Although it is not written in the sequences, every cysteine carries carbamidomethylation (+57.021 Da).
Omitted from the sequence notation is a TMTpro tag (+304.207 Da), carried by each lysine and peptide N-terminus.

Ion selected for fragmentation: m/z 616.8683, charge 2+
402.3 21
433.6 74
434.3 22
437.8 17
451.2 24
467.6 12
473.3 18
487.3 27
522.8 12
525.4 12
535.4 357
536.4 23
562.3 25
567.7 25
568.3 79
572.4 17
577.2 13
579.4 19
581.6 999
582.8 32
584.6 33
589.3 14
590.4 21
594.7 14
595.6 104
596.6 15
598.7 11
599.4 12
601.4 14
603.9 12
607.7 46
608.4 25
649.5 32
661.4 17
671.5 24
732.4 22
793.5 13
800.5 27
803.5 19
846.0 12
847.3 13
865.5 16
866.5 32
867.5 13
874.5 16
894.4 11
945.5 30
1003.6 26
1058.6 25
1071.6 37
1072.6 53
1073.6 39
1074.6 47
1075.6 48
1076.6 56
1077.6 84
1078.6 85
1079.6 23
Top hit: QEVAAAALR
Probability: 0.90
Molecular formula: C47[13C]7H94N14[15N]2O16
Theoretical neutral mass: 1231.7209 Da
Mass error: +0.9 ppm
Matched intensity: 5%
Bonds covered: 5 of 8
From protein: Sterile alpha motif domain-containing protein 11 (SAMD11, Q96NU1)
Position in protein: 242-250
Taxon: Homo sapiens
Observed mass: 1231.722 Da
Assignments: y7 at 671.5, y8 at 800.5, b2 at 562.3, b4 at 732.4, b7 at 945.5, b8 at 1058.6

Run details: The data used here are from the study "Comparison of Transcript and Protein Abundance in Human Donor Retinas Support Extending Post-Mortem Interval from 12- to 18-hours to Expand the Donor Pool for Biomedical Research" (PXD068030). This sample is of Homo sapiens origin. Sample conditions: material: retina (macular punch inferior to fovea); mixed in multiplex: post-mortem interval 12 h and 18 h, 7 donors; fraction: high pH fraction 21% acetonitrile. The protein sample was treated with trypsin for digestion. The peptide ions were fragmented by CID; the mass spectrometer was Orbitrap Eclipse. Fragment masses are of low resolution, good to about 0.5 m/z.